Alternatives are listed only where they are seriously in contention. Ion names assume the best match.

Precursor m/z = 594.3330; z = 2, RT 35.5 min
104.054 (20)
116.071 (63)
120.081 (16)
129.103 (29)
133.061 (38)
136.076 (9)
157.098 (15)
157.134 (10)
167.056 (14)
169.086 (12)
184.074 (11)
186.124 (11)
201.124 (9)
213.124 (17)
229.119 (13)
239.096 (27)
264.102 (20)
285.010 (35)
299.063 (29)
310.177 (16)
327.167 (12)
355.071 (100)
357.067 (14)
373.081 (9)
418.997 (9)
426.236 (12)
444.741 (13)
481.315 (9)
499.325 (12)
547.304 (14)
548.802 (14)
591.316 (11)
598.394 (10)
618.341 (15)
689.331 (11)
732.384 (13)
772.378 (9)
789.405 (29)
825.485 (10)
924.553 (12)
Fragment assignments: y1 (133.061), y2 (264.102), y6 (689.331), b2 (186.124), b5 (499.325), b8 (825.485), b9 (924.553), b5-H2O (481.315), internal-PTQ (327.167), internal-PTQV (426.236), imm(M) (104.054)
Suggested sequence: GKVLTPTQVMN (0.99)
Modified residues: none
Chemical formula: C51H90N14O16S
Calculated monoisotopic mass: 1186.6380 Da
Backbone bonds with an ion: 5 of 10
Organism: Mus musculus
Residues the ladder does not order: G1-K2, V3-T5, P6-Q8

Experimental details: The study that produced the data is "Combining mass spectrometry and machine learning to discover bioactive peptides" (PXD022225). The sample was prepared from Mus musculus. The sample: material: brain; strain: C57BL/KS; genotype: Lepr db/+; health: lean control; time: age 15 weeks. No protease was used to prepare these peptides. Fragment ions were generated by HCD.